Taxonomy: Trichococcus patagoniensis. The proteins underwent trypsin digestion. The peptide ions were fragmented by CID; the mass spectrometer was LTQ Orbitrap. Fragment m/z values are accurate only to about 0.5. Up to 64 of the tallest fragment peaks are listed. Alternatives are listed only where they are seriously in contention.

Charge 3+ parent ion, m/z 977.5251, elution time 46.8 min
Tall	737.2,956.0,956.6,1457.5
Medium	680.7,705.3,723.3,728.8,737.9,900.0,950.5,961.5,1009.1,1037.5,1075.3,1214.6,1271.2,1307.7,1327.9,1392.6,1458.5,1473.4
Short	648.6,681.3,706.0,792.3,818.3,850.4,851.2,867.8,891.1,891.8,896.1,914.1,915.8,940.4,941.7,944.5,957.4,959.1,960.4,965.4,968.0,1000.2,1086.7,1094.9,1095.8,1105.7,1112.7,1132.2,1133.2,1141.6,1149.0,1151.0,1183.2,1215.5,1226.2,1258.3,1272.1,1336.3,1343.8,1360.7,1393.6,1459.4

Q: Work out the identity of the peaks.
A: 914.1 (y10), 1132.2 (y12), 1457.5 (y15), 1473.4 (b12), 737.2 (b12++), 900.0 (b15++), 1009.1 (b17++), 1037.5 (b18++), 1094.9 (b19++), 1307.7 (b24++), 1336.3 (b25++), 1392.6 (b26++), 680.7 (y14++ or b11++), 850.4 (y17++ or b14++), 1133.2 (y12 iso1), 1458.5 (y15 iso1)

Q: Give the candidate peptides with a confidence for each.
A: ILQM[+15.9949]HANHRNEIPEVFAGDIAAAVGLK - high

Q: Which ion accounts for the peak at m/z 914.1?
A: m/z 914.1 is identified as y10, representing the last 10 residues (GDIAAAVGLK), charge 1+.